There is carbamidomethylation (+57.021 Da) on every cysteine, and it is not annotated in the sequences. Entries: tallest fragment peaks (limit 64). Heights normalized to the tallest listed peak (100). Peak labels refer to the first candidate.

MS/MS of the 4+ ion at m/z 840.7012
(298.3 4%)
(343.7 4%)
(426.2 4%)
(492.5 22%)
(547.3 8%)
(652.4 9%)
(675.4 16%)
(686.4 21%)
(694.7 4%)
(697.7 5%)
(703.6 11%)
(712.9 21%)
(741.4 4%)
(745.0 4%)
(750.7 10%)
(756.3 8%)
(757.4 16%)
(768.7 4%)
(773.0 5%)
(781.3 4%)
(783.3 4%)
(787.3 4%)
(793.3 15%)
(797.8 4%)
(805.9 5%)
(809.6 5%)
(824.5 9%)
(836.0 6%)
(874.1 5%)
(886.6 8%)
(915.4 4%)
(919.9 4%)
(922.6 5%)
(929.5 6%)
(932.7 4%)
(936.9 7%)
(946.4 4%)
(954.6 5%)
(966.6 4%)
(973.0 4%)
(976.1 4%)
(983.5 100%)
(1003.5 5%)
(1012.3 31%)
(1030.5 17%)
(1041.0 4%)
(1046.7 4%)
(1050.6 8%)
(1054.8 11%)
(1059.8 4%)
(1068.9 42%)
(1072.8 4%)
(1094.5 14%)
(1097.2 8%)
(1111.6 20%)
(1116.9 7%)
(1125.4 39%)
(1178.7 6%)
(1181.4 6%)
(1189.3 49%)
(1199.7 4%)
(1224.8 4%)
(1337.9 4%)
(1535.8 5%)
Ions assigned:
mz,ion
426.2,y4
686.4,y6 +PY
343.7,y6++
757.4,y7 +A
886.6,y8 +E
983.5,y9 +P
492.5,y9++
1111.6,y10 +Q
1224.8,y11 +L
929.5,b9
1199.7,b12 +AAQ
1012.3,b20++
675.4,b20+++
1068.9,b21++ +L
1125.4,b22++ +L
750.7,b22+++
1189.3,b23++ +Q
793.3,b23+++
1094.5,y10-NH3
824.5,b8-H2O
874.1,b17-H2O++
712.9,b14++ or b21+++
Matches:
  GKSQQLTVSAAQKPRPSSGNLLQPEAPYGPPR | high, 90%
Elemental formula: C146H239N45O46
Intensity explained: 66%
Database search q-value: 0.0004
Protein: Ras/Rap GTPase-activating protein SynGAP isoform X1 (SYNGAP1, A0ABM5FCV5)
Species: Pogona vitticeps
Observed mass: 3358.776 Da
Order not shown by the fragments: G1-S9, A10-Q12, K13-N20, P27-Y28, G29-R32

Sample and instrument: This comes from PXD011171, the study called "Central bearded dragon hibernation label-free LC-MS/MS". Source species: Pogona vitticeps. Digest: trypsin. Instrument of acquisition: Orbitrap Fusion Lumos. Fragments were measured at unit resolution, so match them within 0.5 m/z.